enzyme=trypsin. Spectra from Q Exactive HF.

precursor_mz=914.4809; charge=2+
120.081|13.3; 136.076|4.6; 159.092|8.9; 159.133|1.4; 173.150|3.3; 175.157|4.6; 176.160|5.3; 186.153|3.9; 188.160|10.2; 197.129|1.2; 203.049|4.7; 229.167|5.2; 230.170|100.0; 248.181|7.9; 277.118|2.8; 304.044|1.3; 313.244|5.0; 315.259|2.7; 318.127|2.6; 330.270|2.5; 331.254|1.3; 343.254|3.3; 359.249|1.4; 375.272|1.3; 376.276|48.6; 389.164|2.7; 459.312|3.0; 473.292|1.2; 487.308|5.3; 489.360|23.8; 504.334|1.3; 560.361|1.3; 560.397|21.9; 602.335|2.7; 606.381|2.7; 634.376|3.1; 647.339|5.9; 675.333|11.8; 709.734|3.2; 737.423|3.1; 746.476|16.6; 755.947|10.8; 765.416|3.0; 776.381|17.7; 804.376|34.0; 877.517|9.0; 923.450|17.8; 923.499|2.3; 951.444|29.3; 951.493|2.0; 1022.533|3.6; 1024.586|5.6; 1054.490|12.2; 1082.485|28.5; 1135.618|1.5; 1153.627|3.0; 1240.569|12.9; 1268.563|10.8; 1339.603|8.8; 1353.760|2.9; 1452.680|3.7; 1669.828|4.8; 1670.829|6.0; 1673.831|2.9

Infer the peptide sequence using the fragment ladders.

Precursor (2+) at m/z 914.4809: neutral mass 1826.947 Da.

Reading the y ions from the C-terminus, with water plus a proton (19.018) as the start:
y1 376.276: +357.258 = K(+229.16)
y2 489.360: +113.084 = L/I
y3 560.397: +71.037 = A
y4 746.476: +186.079 = W
y5 877.517: +131.041 = M
y6 1024.586: +147.069 = F
y7 1153.627: +129.041 = E
MH+ minus the last y ion: 674.33 = an unresolved gap

Reading from the N-terminal end, the b series starts at a proton (1.007):
b 203.049: +202.042 = a gap that may be D + S (this step gives no order)
b 675.333: +472.284 = a gap that may be D + K(+229.16) (this step gives no order)
b 804.376: +129.043 = E
b 951.444: +147.068 = F
b 1082.485: +131.041 = M
b 1268.563: +186.078 = W
b 1339.603: +71.040 = A
b 1452.680: +113.077 = L/I
From the last b ion up to MH+ less water: 357.26 = K(+229.16)

Together the steps give {202.042}{472.284}EFMWALK(tmt), with each open stretch written as its mass. Mass does not tell L from I, so L stands for either.

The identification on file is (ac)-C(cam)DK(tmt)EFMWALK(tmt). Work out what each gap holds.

202.042: (ac)-C(cam), 202.041 by calculation
472.284: DK(tmt), 472.285 by calculation
Whole peptide: calculated 1826.946 Da, measured 1826.947.

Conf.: secure, 99%
What each peak is: 230.17 is cleaved tag, 376.28 is y1, 804.38 is b4, 951.44 is b5, 1082.49 is b6, 489.36 is y2, 560.40 is y3, 923.45 is a5, 776.38 is a4, 746.48 is y4, 120.08 is immonium F, 1240.57 is a7, 1054.49 is a6, 675.33 is b3, 755.95 is y8++, 1268.56 is b7, 877.52 is y5, 159.09 is immonium W, 1339.60 is b8, 647.34 is a3, 1024.59 is y6, 487.31 is int K(tmt)E, 203.05 is b1, 1452.68 is b9, 634.38 is int K(tmt)EF, 765.42 is int K(tmt)EFM, 1153.63 is y7, 459.31 is int K(tmt)E-CO, 277.12 is int EF, 389.16 is int MWA, 602.34 is int DK(tmt)E, 318.13 is int MW, 1135.62 is y7-H2O, 359.25 is y1-NH3, 473.29 is int DK(tmt)